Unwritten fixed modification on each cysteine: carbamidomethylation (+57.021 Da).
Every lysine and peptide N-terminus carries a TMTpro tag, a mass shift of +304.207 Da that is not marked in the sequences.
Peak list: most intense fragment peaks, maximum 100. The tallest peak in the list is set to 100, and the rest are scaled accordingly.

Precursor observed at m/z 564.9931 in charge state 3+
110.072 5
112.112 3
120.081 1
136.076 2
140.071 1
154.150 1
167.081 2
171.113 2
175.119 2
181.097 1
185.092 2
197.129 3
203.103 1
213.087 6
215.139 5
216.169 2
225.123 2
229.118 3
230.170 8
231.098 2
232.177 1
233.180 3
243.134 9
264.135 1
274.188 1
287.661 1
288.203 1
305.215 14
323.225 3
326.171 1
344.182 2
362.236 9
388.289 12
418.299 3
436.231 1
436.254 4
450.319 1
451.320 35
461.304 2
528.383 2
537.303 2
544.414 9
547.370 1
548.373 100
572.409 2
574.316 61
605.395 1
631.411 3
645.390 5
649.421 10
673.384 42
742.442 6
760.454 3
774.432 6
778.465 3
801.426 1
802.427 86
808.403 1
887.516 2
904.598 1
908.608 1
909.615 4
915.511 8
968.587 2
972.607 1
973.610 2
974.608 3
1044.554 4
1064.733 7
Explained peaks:
185.092  internal PD-CO
203.103  internal ET-CO
213.087  internal PD
215.139  internal EL-CO
225.123  internal EL-H2O
229.118  internal VE
231.098  internal ET
243.134  internal EL
305.215  intact tag
326.171  internal LET-H2O
344.182  internal LET
362.236  b1
451.320  y1
548.373  y2
574.316  b3
631.411  y3-H2O
645.390  a4
649.421  y3
673.384  b4
760.454  y4-H2O
774.432  a5
778.465  y4
802.427  b5
887.516  a6
915.511  b6
1044.554  b7
Ranked matches:
1) GPDVELETPK: 0.99
Modifications: only the fixed ones; Chemical formula: C63[13C]14H127N13[15N]4O24; Mass error: -1.0 ppm; Share of listed intensity explained: 79%; Cleavages seen: 8 of 9; Protein's organism: Python bivittatus; Precursor neutral mass: 1691.957 Da; Stretches of unproven order: P2-D3

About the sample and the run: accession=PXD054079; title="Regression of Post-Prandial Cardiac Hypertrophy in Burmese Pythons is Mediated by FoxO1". The sample is from Python bivittatus. Proteolytic enzyme: trypsin. The spectra were recorded on Q Exactive HF-X. Fragments with a clear isotope pattern were recalculated as singly charged ions.